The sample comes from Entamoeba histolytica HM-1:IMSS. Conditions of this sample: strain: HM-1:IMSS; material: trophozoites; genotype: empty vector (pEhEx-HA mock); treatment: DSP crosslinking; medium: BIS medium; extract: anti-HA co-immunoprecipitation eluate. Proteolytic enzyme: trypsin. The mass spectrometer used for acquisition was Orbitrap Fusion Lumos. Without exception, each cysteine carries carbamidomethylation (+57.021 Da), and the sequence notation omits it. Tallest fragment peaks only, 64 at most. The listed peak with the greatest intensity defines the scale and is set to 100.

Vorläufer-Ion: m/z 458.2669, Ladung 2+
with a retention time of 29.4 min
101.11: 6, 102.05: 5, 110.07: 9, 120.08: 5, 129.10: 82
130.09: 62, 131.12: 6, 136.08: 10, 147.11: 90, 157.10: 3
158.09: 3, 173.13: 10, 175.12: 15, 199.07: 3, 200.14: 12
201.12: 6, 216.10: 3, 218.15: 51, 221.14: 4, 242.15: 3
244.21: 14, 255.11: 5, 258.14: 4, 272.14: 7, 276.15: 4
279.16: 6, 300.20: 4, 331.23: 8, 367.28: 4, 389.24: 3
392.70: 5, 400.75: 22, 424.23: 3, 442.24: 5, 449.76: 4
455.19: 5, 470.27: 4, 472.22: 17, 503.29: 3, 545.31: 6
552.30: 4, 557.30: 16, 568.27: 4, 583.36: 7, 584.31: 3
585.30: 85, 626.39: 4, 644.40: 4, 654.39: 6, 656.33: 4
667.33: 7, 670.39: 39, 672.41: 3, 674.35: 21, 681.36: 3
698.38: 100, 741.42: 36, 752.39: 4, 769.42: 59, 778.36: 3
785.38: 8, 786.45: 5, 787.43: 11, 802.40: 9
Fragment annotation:
| m/z | ion |
|---|---|
| 147.11 | y1 |
| 218.15 | y2 |
| 331.23 | y3 |
| 644.40 | y6 |
| 400.75 | y7^2+ |
| 272.14 | b2 |
| 472.22 | b4 |
| 585.30 | b5 |
| 698.38 | b6 |
| 769.42 | b7 |
| 129.10 | y1-18 |
| 130.09 | y1-17 |
| 200.14 | y2-18 |
| 201.12 | y2-17 |
| 626.39 | y6-18 |
| 255.11 | b2-17 |
| 455.19 | b4-17 |
| 568.27 | b5-17 |
| 681.36 | b6-17 |
| 752.39 | b7-17 |
| 557.30 | a5 |
| 670.39 | a6 |
| 741.42 | a7 |
| 449.76 | prec-17^2+ |
| 470.27 | int. REAL |
| 101.11 | imm(K) |
| 102.05 | imm(E) |
Best match: DREALLAK
ID confidence: secure, 99%
Calculated monoisotopic mass: 914.5185 Da
Cleavages seen: 6 of 7
Organism: Entamoeba histolytica
Precursor neutral mass: 914.519 Da